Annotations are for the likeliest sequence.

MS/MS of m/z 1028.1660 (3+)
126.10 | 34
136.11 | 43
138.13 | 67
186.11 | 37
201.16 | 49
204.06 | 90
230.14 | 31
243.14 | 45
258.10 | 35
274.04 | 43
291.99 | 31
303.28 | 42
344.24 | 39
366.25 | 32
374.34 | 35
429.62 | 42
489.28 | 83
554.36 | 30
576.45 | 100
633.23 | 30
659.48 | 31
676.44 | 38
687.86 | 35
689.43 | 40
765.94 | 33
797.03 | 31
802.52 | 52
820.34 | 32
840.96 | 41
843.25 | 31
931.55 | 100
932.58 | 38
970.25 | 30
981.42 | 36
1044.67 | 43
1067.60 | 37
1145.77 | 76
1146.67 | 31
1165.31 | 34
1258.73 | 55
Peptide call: no reliable match
Measured neutral mass: 3081.476 Da

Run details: organism=Homo sapiens. Conditions of this sample: material: formalin-fixed paraffin-embedded brain tissue; clinical group: glioblastoma multiforme. The measurements were made on Orbitrap Fusion Lumos. Fragment tolerance: 0.5 m/z.